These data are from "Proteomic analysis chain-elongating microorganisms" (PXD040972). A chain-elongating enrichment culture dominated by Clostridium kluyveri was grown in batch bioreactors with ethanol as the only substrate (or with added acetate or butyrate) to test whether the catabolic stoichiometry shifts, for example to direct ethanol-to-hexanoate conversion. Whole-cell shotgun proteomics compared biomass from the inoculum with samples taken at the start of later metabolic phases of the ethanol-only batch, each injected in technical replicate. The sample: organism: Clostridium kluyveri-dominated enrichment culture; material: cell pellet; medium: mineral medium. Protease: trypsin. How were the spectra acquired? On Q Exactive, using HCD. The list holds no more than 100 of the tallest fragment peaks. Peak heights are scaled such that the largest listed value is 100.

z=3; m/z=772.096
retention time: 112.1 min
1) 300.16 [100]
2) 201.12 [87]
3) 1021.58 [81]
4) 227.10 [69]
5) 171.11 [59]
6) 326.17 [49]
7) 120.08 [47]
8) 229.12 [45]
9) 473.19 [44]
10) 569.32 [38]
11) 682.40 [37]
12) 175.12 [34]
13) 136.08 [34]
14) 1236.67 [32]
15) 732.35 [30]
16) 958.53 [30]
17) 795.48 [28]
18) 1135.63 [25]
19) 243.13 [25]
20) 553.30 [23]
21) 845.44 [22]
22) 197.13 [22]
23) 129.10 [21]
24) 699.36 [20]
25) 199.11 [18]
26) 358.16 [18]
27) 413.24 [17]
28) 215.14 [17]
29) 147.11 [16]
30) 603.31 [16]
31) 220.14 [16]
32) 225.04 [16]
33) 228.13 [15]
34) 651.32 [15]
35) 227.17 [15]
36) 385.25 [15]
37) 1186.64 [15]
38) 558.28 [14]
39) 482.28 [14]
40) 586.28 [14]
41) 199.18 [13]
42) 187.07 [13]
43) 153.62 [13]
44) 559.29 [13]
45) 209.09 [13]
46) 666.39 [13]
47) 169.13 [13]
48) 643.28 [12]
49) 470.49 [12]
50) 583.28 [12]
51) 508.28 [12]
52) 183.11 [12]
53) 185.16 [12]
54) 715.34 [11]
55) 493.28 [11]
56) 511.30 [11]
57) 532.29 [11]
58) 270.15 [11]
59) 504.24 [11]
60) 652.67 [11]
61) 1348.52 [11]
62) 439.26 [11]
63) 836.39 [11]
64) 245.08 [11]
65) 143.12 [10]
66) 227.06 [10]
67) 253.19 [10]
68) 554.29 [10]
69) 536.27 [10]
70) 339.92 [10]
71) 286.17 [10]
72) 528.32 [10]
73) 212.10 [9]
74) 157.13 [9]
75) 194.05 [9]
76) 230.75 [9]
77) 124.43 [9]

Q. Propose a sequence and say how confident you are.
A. LGELPEVLNITNPEIISGIHR
Certainty: very high
Close rivals: none

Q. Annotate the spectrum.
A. {"a2": 143.12, "b2": 171.11, "y1": 175.12, "b3": 300.16, "PEV internal": 326.17, "a4": 385.25, "b4": 413.24, "LPEV internal": 439.26, "y4": 482.28, "y9^2+": 511.30, "PEVLN internal": 553.30, "y5": 569.32, "y12-H2O^2+": 666.39, "y6": 682.40, "y7": 795.48, "y9": 1021.58, "y10": 1135.63, "y11": 1236.67}

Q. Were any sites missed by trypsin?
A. No missed cleavages.

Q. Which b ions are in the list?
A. b2, b3 and b4.

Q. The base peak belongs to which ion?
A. m/z 300.16: b3, the first 3 residues (LGE), charge 1+.

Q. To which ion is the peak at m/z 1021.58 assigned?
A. The peak at m/z 1021.58 is y9: the last 9 residues (PEIISGIHR), charge 1+.